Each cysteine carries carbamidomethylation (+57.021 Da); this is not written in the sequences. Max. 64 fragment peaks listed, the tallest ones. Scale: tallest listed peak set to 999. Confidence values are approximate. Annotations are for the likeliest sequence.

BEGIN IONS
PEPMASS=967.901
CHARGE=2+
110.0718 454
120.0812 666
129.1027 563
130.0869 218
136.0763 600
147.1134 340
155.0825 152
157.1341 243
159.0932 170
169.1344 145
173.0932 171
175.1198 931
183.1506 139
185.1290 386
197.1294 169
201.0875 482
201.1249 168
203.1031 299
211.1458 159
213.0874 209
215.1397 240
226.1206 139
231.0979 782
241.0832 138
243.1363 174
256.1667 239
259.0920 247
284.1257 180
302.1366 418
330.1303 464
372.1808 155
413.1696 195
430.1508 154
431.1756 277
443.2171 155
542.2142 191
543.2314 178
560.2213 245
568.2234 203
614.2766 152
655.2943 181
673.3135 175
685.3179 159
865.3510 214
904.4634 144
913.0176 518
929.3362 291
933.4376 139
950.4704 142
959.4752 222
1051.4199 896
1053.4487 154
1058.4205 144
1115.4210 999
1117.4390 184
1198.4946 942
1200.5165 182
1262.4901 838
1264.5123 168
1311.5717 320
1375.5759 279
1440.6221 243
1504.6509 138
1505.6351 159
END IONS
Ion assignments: 120.0812 is immonium F, 175.1198 is y1, 203.1031 is a2, 213.0874 is b2-H2O, 231.0979 is b2, 284.1257 is b3-H2O, 302.1366 is b3, 330.1303 is internal-EAE, 372.1808 is internal-EEL, 413.1696 is b4-H2O, 431.1756 is b4, 443.2171 is internal-AEEL, 542.2142 is b5-H2O, 560.2213 is b5, 568.2234 is y4, 655.2943 is b6-H2O, 673.3135 is b6, 1051.4199 is y9-CH4SO, 1115.4210 is y9, 1198.4946 is y10-CH4SO, 1262.4901 is y10, 1311.5717 is y11-CH4SO, 1375.5759 is y11, 1440.6221 is y12-CH4SO
Sequence: TEAEELFGETMEM[+15.9949]MDR
Probability: 50%
Lower-ranked matches: TEAEELFGETMEMM[+15.9949]DR 45%
Source protein: Laminin subunit beta-3 (LAMB3, Q13751); Protein positions: 1110-1125; Protein's organism: Homo sapiens

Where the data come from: Sample from Homo sapiens. Sample details: material: integrin adhesion complexes from keratinocytes; time: 72 h culture; extract: DTBP-crosslinked integrin adhesion complex isolation, in-gel trypsin digestion. Proteolysis: trypsin. Instrument: Q Exactive HF.